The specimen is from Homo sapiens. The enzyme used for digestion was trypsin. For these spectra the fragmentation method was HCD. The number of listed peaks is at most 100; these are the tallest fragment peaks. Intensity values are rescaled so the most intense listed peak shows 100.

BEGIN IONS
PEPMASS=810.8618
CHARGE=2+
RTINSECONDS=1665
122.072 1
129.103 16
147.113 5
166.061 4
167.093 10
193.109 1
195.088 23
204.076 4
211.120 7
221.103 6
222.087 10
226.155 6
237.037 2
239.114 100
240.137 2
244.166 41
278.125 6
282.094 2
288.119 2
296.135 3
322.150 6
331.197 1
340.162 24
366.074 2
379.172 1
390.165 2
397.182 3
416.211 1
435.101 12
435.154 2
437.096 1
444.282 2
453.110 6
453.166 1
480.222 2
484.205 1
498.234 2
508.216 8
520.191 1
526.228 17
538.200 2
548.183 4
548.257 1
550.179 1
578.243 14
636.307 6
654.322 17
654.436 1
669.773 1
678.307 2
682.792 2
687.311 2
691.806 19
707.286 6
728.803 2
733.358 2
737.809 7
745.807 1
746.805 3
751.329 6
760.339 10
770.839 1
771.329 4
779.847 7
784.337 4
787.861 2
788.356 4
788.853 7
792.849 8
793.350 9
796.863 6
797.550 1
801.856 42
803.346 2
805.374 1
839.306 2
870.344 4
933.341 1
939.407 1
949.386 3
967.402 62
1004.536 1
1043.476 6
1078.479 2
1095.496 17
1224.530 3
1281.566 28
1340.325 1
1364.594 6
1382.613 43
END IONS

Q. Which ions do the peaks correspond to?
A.
ion	m/z
y(1)	147.113
y(8)	870.344
y(9)	967.402
y(9)^2+	484.205
y(10)	1095.496
y(10)^2+	548.257
y(11)	1224.530
y(12)	1281.566
y(13)	1382.613
y(13)^2+	691.806
y(14)^2+	760.339
b(2)	239.114
b(3)	340.162
b(4)	397.182
b(5)	526.228
b(6)	654.322
b(14)^2+	737.809
y(1)-18	129.103
y(10)-17	1078.479
y(13)-18	1364.594
y(14)-18^2+	751.329
b(2)-18	221.103
b(3)-18	322.150
b(4)-18	379.172
b(5)-18	508.216
b(6)-18	636.307
b(7)-18	733.358
b(14)-18^2+	728.803
a(2)	211.120
parent-18^2+	801.856
int. KP	226.155
int. HTG-18	278.125
int. TGE	288.119
int. HTG	296.135
int. TGEK	416.211

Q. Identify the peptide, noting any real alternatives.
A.
1) THTGEKPFAC[Carbamidomethyl]GAC[Carbamidomethyl]GK (confidence 90%)

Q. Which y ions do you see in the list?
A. y1, y8, y9, y10, y11, y12, y13 and y14.

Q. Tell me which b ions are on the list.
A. b2, b3, b4, b5, b6 and b14.

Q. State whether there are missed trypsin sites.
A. None were missed.